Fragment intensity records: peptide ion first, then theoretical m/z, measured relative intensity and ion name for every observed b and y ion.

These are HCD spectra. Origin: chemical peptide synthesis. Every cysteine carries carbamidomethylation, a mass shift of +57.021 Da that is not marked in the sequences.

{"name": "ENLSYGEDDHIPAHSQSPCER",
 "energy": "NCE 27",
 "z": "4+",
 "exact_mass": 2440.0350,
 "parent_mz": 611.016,
 "peak_list": [[244.0928,16,"b2"],[357.1768,3,"b3"],[500.7169,3,"y8²⁺"],[550.2426,8,"y14³⁺"],[561.2449,5,"y4"],[584.7618,19,"y10²⁺"],[593.2568,10,"y15³⁺"],[612.2640,84,"y16³⁺"],[641.3038,7,"y11²⁺"],[648.2770,6,"y5"],[666.6184,74,"y17³⁺"],[695.6291,100,"y18³⁺"],[709.8333,3,"y12²⁺"],[733.3237,24,"y19³⁺"],[767.3468,5,"y13²⁺"],[776.3356,6,"y6"],[824.8603,7,"y14²⁺"],[863.3676,9,"y7"],[917.8923,10,"y16²⁺"]]}

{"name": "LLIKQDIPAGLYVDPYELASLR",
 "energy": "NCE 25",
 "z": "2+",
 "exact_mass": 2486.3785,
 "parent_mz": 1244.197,
 "peak_list": [[175.1190,8,"y1"],[227.1754,6,"b2"],[288.2030,1,"y2"],[340.2595,4,"b3"],[375.2350,4,"y3"],[446.2722,5,"y4"],[468.3544,4,"b4"],[559.3562,5,"y5"],[596.4130,10,"b5"],[688.3988,2,"y6"],[711.4399,27,"b6"],[824.5240,100,"b7"],[921.5768,1,"b8"],[948.5149,68,"y8"],[992.6139,7,"b9"],[1049.6354,3,"b10"],[1063.5419,13,"y9"],[1074.5704,11,"y19²⁺"],[1131.1124,7,"y20²⁺"],[1162.6102,4,"y10"],[1162.7194,10,"b11"],[1187.6544,1,"y21²⁺"],[1325.6736,11,"y11"],[1424.8512,7,"b13"],[1438.7577,3,"y12"],[1495.7792,7,"y13"],[1539.8781,31,"b14"],[1566.8163,2,"y14"],[1663.8690,86,"y15"],[1776.9530,8,"y16"],[1891.9800,5,"y17"]]}

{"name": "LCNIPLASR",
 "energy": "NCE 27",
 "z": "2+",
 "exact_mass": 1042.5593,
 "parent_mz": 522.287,
 "peak_list": [[175.1190,1,"y1"],[262.1510,2,"y2"],[272.1661,1,"y5²⁺"],[274.1220,37,"b2"],[328.7081,1,"y6²⁺"],[333.1881,3,"y3"],[388.1649,36,"b3"],[446.2722,2,"y4"],[465.7449,11,"y8²⁺"],[501.2490,12,"b4"],[543.3250,100,"y5"],[598.3018,1,"b5"],[656.4090,8,"y6"],[711.3858,1,"b6"],[770.4519,39,"y7"],[782.4229,1,"b7"],[869.4550,1,"b8"],[930.4825,4,"y8"]]}

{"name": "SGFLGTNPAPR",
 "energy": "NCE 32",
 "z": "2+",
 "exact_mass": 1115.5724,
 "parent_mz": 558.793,
 "peak_list": [[145.0608,3,"b2"],[175.1190,5,"y1"],[272.1717,14,"y2"],[292.1292,55,"b3"],[343.2088,3,"y3"],[405.2133,4,"b4"],[413.2325,3,"y8²⁺"],[440.2616,47,"y4"],[462.2347,6,"b5"],[486.7667,1,"y9²⁺"],[554.3045,19,"y5"],[563.2824,1,"b6"],[655.3522,20,"y6"],[677.3253,1,"b7"],[712.3737,100,"y7"],[825.4577,32,"y8"],[972.5261,1,"y9"]]}

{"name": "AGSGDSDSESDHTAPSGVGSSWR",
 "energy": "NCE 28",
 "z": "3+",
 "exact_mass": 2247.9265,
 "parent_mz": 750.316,
 "peak_list": [[129.0659,19,"b2"],[175.1190,2,"y1"],[216.0979,17,"b3"],[273.1194,4,"b4"],[388.1463,16,"b5"],[466.7329,71,"y9²⁺"],[502.2514,6,"y10²⁺"],[535.2623,4,"y4"],[573.2025,4,"b12²⁺"],[590.2053,5,"b7"],[592.2838,31,"y5"],[621.3047,8,"y12²⁺"],[623.7264,14,"b13²⁺"],[659.2449,16,"b14²⁺"],[678.8182,3,"y13²⁺"],[691.3522,8,"y6"],[722.3342,20,"y14²⁺"],[748.3737,17,"y7"],[786.8555,17,"y15²⁺"],[830.3715,37,"y16²⁺"],[835.4057,15,"y8"],[887.8850,45,"y17²⁺"],[931.4010,81,"y18²⁺"],[932.4584,100,"y9"],[988.9145,40,"y19²⁺"],[1003.4955,19,"y10"],[1017.4252,64,"y20²⁺"],[1060.9412,31,"y21²⁺"],[1089.4519,14,"y22²⁺"],[1104.5432,11,"y11"],[1246.4454,6,"b13"],[1317.4825,10,"b14"]]}

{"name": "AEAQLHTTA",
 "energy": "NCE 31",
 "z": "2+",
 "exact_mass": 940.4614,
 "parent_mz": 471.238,
 "peak_list": [[201.0870,100,"b2"],[429.2092,37,"y4"],[542.2933,16,"y5"],[670.3519,10,"y6"],[741.3890,49,"y7"]]}

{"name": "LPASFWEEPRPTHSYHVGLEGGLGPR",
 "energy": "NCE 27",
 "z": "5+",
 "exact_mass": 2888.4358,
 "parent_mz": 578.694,
 "peak_list": [[165.1002,5,"y3²⁺"],[175.1190,11,"y1"],[211.1441,16,"b2"],[221.6423,17,"y4²⁺"],[250.1530,4,"y5²⁺"],[272.1717,16,"y2"],[278.6637,6,"y6²⁺"],[282.1812,5,"b3"],[329.1932,100,"y3"],[369.2133,3,"b4"],[399.7271,2,"y8²⁺"],[442.2773,17,"y4"],[477.7720,2,"y10²⁺"],[499.2987,15,"y5"],[516.2817,3,"b5"],[545.9353,3,"b14³⁺"],[546.3015,7,"y11²⁺"],[556.3202,36,"y6"],[607.3036,4,"b10²⁺"],[644.0062,14,"y18³⁺"],[645.9761,9,"b16³⁺"],[655.8300,4,"b11²⁺"],[671.3491,7,"y13²⁺"],[678.9989,6,"b17³⁺"],[685.3628,19,"y7"],[687.0204,5,"y19³⁺"],[698.0060,20,"b18³⁺"],[702.3610,5,"b6"],[730.0347,13,"y20³⁺"],[735.7007,7,"b19³⁺"],[778.7149,8,"b20³⁺"],[792.0611,11,"y21³⁺"],[797.7220,5,"b21³⁺"],[816.7292,23,"b22³⁺"],[841.0839,4,"y22³⁺"],[855.4683,8,"y9"],[870.0945,7,"y23³⁺"],[893.7736,5,"y24³⁺"],[954.5367,4,"y10"]]}

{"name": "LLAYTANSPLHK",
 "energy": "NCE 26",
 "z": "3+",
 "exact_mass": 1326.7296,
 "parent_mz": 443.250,
 "peak_list": [[147.1128,42,"y1"],[227.1754,57,"b2"],[284.1717,21,"y2"],[298.2125,9,"b3"],[348.1954,9,"y6²⁺"],[383.7140,6,"y7²⁺"],[434.2378,52,"y8²⁺"],[494.3085,26,"y4"],[515.7695,54,"y9²⁺"],[551.2880,100,"y10²⁺"],[581.3406,18,"y5"],[607.8300,34,"y11²⁺"],[695.3835,32,"y6"],[766.4206,32,"y7"],[867.4683,52,"y8"],[1030.5316,7,"y9"]]}

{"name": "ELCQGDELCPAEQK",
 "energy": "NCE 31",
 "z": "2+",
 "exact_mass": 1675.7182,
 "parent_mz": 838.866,
 "peak_list": [[147.1128,20,"y1"],[275.1714,10,"y2"],[403.1646,10,"b3"],[572.3038,100,"y5"],[717.8030,10,"y12²⁺"],[732.3345,72,"y6"],[845.4186,21,"y7"],[974.4612,10,"y8"],[1089.4882,12,"y9"],[1146.5095,45,"y10"],[1434.5988,11,"y12"]]}

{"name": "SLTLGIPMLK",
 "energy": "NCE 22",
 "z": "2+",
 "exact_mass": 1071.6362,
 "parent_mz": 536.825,
 "peak_list": [[147.1128,9,"y1"],[201.1234,61,"b2"],[302.1711,44,"b3"],[415.2551,9,"b4"],[436.7673,51,"y8²⁺"],[472.2766,6,"b5"],[488.2901,46,"y4"],[493.3094,3,"y9²⁺"],[585.3607,9,"b6"],[601.3742,10,"y5"],[658.3956,100,"y6"],[771.4797,50,"y7"],[872.5274,97,"y8"],[926.5380,3,"b9"]]}

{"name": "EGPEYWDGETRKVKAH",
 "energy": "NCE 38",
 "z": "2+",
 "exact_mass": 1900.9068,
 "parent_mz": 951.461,
 "peak_list": [[156.0768,100,"y1"],[187.0713,6,"b2"],[284.1241,17,"b3"],[355.2088,11,"y3"],[413.1667,4,"b4"],[454.2773,3,"y4"],[513.2961,4,"y9²⁺"],[576.2300,3,"b5"],[582.3722,3,"y5"],[738.4733,3,"y6"],[839.5210,11,"y7"],[968.5636,4,"y8"],[1025.5851,29,"y9"],[1140.6119,16,"y10"],[1320.5491,2,"b11"],[1326.6913,15,"y11"],[1448.6440,2,"b12"],[1489.7546,5,"y12"]]}

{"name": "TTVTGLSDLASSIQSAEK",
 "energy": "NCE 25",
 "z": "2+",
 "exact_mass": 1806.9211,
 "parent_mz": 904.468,
 "peak_list": [[147.1128,8,"y1"],[203.1026,16,"b2"],[276.1554,10,"y2"],[302.1711,9,"b3"],[347.1925,10,"y3"],[403.2187,22,"b4"],[434.2245,30,"y4"],[460.2402,9,"b5"],[562.2831,27,"y5"],[573.3243,19,"b6"],[660.3563,7,"b7"],[675.3672,13,"y6"],[753.8859,21,"y15²⁺"],[762.3992,29,"y7"],[775.3832,14,"b8"],[803.4202,10,"y16²⁺"],[849.4312,60,"y8"],[888.4673,8,"b9"],[920.4683,62,"y9"],[959.5044,11,"b10"],[1033.5524,22,"y10"],[1046.5364,4,"b11"],[1148.5793,37,"y11"],[1235.6113,100,"y12"],[1246.6525,3,"b13"],[1348.6954,22,"y13"],[1374.7111,3,"b14"],[1405.7169,43,"y14"],[1461.7432,3,"b15"],[1506.7646,34,"y15"],[1605.8330,7,"y16"],[1661.8229,3,"b17"]]}

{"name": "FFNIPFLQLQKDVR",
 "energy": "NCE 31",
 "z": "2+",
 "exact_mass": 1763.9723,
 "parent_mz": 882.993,
 "peak_list": [[175.1190,3,"y1"],[274.1874,12,"y2"],[295.1441,18,"b2"],[389.2143,2,"y3"],[409.1870,54,"b3"],[500.3009,2,"y8²⁺"],[517.3093,3,"y4"],[522.2711,4,"b4"],[573.8351,1,"y9²⁺"],[622.3615,29,"y10²⁺"],[645.3679,3,"y5"],[678.9036,3,"y11²⁺"],[735.9250,2,"y12²⁺"],[758.4519,6,"y6"],[766.3923,1,"b6"],[809.4592,1,"y13²⁺"],[886.5105,9,"y7"],[999.5945,5,"y8"],[1007.5349,1,"b8"],[1146.6630,7,"y9"],[1243.7157,100,"y10"],[1356.7998,3,"y11"],[1470.8428,2,"y12"],[1491.7994,1,"b12"]]}